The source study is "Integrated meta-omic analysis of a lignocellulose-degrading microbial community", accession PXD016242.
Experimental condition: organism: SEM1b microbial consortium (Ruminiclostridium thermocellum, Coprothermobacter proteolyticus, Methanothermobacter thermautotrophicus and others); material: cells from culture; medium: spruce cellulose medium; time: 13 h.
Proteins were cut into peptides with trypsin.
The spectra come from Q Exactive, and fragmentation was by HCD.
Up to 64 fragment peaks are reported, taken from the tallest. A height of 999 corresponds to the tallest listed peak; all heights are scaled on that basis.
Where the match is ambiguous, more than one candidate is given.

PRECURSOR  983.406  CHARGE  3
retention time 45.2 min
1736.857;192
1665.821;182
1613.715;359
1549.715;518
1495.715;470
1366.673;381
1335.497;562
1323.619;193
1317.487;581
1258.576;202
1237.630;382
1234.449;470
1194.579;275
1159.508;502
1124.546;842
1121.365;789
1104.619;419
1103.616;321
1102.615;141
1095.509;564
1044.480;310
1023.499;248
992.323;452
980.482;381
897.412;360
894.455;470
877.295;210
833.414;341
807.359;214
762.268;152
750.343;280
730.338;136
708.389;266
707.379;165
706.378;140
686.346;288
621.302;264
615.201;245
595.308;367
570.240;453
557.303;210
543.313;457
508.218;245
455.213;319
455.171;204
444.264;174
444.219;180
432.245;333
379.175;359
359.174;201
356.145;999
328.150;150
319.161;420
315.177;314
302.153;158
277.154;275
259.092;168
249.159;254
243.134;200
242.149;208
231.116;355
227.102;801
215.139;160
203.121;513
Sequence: MGEHC(cam)FDDELTPEEVDFFELEGM(ox)R
Confidence: 0.99
Lower-ranked matches: -
Formula: C126H182N30O46S3 | Matched intensity: 56% | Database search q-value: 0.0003 | Measured neutral mass: 2947.196 Da | Order not shown by the fragments: M1-H4, P12-E14, G22-R24
Identified fragments:
* 379.18 = y3
* 508.22 = y4
* 621.30 = y5
* 750.34 = y6
* 897.41 = y7
* 1044.48 = y8
* 1159.51 = y9
* 1258.58 = y10
* 1613.72 = y13
* 807.36 = y13^2
* 455.17 = b4
* 615.20 = b5
* 762.27 = b6
* 877.30 = b7
* 992.32 = b8
* 1121.37 = b9
* 1234.45 = b10
* 1335.50 = b11
* 315.18 = y3-64
* 444.22 = y4-64
* 557.30 = y5-64
* 302.15 = y5-18^2
* 686.35 = y6-64
* 833.41 = y7-64
* 980.48 = y8-64
* 1095.51 = y9-64
* 1194.58 = y10-64
* 1323.62 = y11-64
* 1549.72 = y13-64
* 1317.49 = b11-18
* 328.15 = int TPE
* 356.15 = int PEE
* 455.21 = int PEEV
* 570.24 = int PEEVD
Probable co-eluting peptide: MVAGLEEITEGELYIGDK/2 at m/z 983.98, with b2 231.12, y3 319.16, b4 359.17, y4 432.25, y5 595.31, y6 708.39, b7 730.34, y8 894.46, y9 1023.50, y10 1124.55, y11 1237.63, y12 1366.67, y13 1495.72, y15 1665.82, y16 1736.86